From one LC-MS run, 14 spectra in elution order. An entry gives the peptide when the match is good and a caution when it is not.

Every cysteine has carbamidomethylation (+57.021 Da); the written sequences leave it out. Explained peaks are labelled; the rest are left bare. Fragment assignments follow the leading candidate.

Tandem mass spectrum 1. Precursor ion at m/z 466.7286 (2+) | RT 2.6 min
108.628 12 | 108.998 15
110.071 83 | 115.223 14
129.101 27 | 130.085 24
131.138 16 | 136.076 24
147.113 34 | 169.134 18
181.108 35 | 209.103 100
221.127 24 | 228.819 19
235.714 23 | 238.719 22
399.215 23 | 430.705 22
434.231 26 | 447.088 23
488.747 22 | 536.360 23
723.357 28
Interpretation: no confident match

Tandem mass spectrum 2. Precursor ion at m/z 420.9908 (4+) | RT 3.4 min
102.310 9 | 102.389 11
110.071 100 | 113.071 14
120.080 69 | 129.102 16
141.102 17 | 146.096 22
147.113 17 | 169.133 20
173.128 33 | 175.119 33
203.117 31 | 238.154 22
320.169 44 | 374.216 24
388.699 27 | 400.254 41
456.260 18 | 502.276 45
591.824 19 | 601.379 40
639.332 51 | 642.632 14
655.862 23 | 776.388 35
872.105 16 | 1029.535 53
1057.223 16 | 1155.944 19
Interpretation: no reliable match

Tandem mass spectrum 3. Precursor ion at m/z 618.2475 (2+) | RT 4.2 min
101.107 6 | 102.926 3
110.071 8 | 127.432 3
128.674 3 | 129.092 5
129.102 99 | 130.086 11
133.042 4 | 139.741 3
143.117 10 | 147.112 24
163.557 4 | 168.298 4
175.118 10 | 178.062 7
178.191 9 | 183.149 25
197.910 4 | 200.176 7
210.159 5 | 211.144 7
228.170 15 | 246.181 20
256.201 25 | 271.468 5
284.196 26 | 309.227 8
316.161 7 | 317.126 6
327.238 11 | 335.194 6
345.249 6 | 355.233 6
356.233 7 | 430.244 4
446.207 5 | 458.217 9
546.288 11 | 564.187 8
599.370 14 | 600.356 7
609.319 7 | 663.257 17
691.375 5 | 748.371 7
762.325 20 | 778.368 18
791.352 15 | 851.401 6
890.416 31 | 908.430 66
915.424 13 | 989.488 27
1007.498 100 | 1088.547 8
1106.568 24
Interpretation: unknown

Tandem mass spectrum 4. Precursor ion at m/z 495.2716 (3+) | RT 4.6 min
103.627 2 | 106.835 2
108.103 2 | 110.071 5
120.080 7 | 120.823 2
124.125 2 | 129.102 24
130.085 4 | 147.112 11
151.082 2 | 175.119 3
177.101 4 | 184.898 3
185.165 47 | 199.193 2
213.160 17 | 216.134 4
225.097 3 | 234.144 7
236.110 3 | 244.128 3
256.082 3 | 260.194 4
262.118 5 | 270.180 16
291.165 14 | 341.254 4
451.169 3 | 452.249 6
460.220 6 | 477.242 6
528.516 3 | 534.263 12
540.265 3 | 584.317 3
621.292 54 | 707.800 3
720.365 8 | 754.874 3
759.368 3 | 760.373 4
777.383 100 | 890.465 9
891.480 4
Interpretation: not identified

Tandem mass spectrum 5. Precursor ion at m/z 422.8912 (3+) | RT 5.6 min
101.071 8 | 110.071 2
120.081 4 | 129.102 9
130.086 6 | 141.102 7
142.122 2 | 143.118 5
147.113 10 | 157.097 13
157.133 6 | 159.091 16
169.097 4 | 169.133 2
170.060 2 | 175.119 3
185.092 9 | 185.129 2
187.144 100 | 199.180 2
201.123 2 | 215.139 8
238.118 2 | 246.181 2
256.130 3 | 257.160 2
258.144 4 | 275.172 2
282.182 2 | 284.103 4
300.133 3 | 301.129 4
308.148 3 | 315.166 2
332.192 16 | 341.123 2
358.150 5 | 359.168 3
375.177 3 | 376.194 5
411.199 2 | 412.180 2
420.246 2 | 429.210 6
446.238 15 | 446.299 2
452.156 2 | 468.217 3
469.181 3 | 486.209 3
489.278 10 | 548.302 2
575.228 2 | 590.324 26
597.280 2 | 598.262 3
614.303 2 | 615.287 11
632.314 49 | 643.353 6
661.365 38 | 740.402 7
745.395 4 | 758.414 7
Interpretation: no confident match

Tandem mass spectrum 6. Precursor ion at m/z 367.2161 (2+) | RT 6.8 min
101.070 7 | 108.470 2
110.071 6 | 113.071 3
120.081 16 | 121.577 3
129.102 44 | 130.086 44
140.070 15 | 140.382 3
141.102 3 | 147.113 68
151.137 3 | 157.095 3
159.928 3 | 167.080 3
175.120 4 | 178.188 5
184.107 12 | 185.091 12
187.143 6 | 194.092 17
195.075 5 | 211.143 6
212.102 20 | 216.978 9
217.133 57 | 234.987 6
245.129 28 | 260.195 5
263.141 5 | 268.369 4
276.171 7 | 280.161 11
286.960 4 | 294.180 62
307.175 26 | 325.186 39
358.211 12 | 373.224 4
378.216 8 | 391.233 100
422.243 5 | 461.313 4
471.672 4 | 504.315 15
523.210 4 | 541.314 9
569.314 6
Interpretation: unassigned

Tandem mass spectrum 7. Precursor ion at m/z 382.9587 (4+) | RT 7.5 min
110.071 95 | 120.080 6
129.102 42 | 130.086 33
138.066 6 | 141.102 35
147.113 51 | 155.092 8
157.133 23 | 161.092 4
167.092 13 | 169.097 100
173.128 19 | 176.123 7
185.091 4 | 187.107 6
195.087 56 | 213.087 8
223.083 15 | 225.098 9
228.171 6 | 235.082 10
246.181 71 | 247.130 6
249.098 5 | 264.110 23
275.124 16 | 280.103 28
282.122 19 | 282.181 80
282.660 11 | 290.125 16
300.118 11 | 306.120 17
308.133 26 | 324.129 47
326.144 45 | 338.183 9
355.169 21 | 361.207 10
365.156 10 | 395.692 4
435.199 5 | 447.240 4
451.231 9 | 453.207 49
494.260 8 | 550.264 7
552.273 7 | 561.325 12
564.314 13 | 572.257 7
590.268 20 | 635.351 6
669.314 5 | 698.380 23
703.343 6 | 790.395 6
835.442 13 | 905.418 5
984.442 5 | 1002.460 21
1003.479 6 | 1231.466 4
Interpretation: none found

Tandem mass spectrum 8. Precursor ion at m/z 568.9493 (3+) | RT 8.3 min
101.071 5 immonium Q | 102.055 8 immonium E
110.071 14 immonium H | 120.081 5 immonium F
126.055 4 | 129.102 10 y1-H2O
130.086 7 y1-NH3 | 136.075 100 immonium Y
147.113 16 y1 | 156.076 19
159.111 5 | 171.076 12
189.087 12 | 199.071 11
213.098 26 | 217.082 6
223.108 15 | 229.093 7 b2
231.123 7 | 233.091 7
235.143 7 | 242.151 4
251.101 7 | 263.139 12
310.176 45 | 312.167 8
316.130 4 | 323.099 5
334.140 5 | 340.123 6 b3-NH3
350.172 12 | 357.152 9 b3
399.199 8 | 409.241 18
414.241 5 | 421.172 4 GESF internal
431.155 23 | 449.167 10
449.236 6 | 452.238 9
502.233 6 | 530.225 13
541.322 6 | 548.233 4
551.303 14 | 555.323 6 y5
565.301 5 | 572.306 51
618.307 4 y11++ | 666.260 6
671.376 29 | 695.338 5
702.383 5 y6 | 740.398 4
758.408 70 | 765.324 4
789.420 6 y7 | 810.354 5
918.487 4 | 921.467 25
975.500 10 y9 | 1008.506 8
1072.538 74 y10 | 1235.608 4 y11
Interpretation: NNQLYPGESFAHSIK
Probability: 0.99
Lower-ranked matches: none in contention

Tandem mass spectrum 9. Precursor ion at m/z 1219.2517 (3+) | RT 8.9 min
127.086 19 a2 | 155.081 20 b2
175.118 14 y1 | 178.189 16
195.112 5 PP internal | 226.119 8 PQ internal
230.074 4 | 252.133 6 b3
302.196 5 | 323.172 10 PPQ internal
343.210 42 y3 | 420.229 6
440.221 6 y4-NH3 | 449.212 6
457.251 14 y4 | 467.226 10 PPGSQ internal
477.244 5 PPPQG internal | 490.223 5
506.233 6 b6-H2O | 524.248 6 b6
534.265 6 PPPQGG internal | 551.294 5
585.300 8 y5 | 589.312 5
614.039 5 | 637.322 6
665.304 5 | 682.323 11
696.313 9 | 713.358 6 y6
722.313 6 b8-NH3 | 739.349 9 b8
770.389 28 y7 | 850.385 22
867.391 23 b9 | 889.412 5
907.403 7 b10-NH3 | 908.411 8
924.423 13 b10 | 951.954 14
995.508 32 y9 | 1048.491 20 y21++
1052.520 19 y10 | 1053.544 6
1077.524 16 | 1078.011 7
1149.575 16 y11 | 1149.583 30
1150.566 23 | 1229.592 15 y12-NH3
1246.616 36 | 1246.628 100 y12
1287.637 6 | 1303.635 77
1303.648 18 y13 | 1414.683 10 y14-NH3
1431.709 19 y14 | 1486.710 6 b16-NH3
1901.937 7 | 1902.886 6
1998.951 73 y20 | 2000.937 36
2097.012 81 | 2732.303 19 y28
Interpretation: GPPGSQSQQGPPQGSLGPPPQGGMQGPPGPQGQQNPAR
Probability: 0.99
Lower-ranked matches: none in contention

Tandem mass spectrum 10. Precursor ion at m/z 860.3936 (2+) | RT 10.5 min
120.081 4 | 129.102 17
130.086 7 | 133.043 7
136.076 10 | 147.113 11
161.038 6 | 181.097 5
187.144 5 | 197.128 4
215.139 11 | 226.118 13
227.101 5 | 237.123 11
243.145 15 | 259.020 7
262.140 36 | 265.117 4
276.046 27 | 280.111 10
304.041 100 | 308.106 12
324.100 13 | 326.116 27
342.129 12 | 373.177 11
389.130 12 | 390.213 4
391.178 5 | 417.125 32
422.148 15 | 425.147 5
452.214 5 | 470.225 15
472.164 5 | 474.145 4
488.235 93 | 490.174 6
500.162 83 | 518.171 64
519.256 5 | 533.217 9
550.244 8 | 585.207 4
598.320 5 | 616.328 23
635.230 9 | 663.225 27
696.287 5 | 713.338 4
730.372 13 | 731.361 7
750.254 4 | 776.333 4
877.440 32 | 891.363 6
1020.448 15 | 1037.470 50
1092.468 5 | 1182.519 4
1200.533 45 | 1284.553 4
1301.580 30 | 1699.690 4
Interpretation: unassigned

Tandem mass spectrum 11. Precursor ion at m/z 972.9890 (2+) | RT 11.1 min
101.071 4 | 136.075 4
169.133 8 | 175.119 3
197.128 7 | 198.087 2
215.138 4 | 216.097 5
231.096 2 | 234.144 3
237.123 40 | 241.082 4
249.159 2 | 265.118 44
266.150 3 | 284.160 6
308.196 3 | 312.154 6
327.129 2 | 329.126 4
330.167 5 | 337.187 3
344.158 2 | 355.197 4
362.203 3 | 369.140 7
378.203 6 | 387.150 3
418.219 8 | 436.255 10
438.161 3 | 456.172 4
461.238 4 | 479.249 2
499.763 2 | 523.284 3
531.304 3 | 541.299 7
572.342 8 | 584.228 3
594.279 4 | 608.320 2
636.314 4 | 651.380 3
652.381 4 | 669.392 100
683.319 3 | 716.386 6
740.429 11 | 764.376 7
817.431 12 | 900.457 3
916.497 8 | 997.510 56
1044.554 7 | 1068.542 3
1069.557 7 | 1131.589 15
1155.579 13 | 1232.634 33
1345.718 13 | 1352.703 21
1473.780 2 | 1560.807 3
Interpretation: no peptide assigned

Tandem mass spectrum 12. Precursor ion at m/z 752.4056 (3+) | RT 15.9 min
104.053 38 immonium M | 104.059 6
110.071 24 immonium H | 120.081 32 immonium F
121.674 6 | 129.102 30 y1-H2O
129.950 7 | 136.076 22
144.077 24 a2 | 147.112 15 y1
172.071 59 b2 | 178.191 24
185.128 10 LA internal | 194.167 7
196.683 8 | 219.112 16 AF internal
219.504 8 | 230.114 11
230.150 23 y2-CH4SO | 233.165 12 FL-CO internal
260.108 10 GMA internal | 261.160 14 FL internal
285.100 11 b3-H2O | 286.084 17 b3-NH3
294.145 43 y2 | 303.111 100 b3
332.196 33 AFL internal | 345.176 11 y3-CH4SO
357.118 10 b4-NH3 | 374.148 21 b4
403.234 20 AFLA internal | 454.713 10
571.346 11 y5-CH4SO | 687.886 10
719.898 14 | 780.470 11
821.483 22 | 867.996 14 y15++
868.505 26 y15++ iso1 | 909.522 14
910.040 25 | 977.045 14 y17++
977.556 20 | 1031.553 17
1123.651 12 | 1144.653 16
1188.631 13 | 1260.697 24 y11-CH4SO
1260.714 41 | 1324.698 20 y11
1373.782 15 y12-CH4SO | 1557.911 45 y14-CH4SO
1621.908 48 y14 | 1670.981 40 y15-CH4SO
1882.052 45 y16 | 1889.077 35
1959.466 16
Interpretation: NGMAFLAIIHALRPDLIDM(ox)K
Probability: 0.90
Lower-ranked matches: none in contention

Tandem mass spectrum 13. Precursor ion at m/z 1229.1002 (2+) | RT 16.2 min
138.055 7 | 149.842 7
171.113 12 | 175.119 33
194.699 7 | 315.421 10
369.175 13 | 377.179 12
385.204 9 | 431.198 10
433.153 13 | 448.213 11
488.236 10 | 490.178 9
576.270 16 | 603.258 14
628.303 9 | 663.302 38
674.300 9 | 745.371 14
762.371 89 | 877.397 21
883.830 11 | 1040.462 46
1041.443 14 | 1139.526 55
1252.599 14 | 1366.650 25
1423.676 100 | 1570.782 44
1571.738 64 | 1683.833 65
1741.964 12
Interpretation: not identified

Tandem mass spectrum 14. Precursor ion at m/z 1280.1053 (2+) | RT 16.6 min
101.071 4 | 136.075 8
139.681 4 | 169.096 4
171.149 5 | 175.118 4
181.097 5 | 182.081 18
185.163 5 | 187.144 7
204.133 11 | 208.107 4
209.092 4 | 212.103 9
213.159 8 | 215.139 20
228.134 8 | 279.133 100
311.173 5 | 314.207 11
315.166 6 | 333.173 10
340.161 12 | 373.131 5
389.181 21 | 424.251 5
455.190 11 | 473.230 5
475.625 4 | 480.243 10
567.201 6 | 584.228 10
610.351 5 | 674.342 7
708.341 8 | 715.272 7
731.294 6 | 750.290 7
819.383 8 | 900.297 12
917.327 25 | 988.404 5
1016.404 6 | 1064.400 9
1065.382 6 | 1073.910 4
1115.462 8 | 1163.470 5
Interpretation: no reliable match

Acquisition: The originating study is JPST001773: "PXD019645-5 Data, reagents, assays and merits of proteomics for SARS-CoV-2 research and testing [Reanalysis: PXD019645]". Protein cleavage by trypsin. Instrument for these spectra: Orbitrap Fusion Lumos.